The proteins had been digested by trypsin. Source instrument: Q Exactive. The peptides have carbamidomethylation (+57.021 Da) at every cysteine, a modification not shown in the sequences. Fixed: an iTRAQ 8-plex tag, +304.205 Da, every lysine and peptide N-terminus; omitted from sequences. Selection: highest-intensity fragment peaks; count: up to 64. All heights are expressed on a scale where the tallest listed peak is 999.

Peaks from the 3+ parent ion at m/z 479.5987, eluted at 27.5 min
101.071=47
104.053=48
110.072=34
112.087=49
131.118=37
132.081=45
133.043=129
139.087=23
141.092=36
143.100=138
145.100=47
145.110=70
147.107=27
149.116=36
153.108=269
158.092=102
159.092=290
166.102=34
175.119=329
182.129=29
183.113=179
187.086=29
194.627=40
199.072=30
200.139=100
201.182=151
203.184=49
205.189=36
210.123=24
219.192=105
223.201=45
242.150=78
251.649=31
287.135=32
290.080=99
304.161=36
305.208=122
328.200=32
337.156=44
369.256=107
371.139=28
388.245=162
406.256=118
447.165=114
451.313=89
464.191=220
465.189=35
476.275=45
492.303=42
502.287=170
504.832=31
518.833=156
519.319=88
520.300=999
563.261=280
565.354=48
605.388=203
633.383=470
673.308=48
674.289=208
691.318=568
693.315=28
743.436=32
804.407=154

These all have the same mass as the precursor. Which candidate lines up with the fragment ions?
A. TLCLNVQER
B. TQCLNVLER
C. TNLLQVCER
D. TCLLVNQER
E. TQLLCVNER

C - TNLLQVCER. A count of matched b and y ions gives 3 for A, 4 for B, 9 for C, 3 for D and 3 for E.

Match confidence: high
Matched peaks:
| m/z | ion |
|---|---|
| 520.30 | b2 |
| 691.32 | y5 |
| 633.38 | b3 |
| 175.12 | y1 |
| 563.26 | y4 |
| 464.19 | y3 |
| 674.29 | y5-NH3 |
| 605.39 | a3 |
| 502.29 | b2-H2O |
| 804.41 | y6 |
| 133.04 | imm. C(cam) |
| 406.26 | b1 |
| 447.17 | y3-NH3 |
| 158.09 | y1-NH3 |
| 290.08 | internal CE |
| 242.15 | internal LQ |
| 112.09 | imm. R-NH3 |
| 673.31 | y5-H2O |
| 101.07 | imm. Q |
| 337.16 | y5-H2O²⁺ |
| 492.30 | a2 |
| 304.16 | y2 |
| 287.14 | y2-NH3 |